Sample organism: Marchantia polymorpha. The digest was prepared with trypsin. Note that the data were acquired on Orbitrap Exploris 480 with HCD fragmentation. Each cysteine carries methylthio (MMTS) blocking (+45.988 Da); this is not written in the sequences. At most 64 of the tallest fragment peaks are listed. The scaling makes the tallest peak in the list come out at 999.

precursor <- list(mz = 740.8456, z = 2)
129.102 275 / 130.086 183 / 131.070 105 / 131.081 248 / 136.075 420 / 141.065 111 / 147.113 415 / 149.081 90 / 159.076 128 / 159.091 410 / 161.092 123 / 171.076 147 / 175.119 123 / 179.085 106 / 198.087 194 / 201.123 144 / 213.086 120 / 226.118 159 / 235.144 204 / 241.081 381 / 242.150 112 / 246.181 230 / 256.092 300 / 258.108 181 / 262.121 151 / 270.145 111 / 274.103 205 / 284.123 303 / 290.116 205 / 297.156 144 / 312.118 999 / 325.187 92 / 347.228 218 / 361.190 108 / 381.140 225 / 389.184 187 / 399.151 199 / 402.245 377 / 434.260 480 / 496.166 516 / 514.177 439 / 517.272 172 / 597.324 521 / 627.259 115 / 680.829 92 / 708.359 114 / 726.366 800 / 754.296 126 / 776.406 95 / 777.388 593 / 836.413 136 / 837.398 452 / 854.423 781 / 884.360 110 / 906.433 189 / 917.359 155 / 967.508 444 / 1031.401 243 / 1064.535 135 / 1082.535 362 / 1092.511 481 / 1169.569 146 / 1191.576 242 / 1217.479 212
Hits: {"[Gln->pyro-Glu]-QEASDLQEYSTVK": "99%"}
Mods: cyclisation to pyroglutamate on the N-terminus; Molecular formula: C63H97N15O26; Theoretical neutral mass: 1479.6729 Da; Precursor error: +2.5 ppm; Explained intensity: 65%; Cleavages seen: 11 of 12; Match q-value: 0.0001; Observed mass: 1479.677 Da; Stretches of unproven order: Q1-E2
Assigned peaks:
129.102 275 (y1-H2O) / 130.086 183 (y1-NH3) / 131.070 105 (?) / 131.081 248 (internal-AS-CO) / 136.075 420 (immonium Y) / 141.065 111 (internal-AS-H2O) / 147.113 415 (y1) / 149.081 90 (?) / 159.076 128 (internal-AS) / 159.091 410 (?) / 161.092 123 (?) / 171.076 147 (?) / 175.119 123 (?) / 179.085 106 (?) / 198.087 194 (?) / 201.123 144 (internal-TV) / 213.086 120 (a2) / 226.118 159 (?) / 235.144 204 (?) / 241.081 381 (b2) / 242.150 112 (internal-LQ) / 246.181 230 (y2) / 256.092 300 (internal-ASD-H2O) / 258.108 181 (internal-QE) / 262.121 151 (?) / 270.145 111 (?) / 274.103 205 (internal-ASD) / 284.123 303 (a3) / 290.116 205 (?) / 297.156 144 (?) / 312.118 999 (b3) / 325.187 92 (?) / 347.228 218 (y3) / 361.190 108 (?) / 381.140 225 (b4-H2O) / 389.184 187 (?) / 399.151 199 (b4) / 402.245 377 (?) / 434.260 480 (y4) / 496.166 516 (b5-H2O) / 514.177 439 (b5) / 517.272 172 (?) / 597.324 521 (y5) / 627.259 115 (b6) / 680.829 92 (?) / 708.359 114 (y6-H2O) / 726.366 800 (y6) / 754.296 126 (?) / 776.406 95 (?) / 777.388 593 (?) / 836.413 136 (y7-H2O) / 837.398 452 (y7-NH3) / 854.423 781 (y7) / 884.360 110 (b8) / 906.433 189 (?) / 917.359 155 (?) / 967.508 444 (y8) / 1031.401 243 (?) / 1064.535 135 (?) / 1082.535 362 (y9) / 1092.511 481 (?) / 1169.569 146 (y10) / 1191.576 242 (?) / 1217.479 212 (?)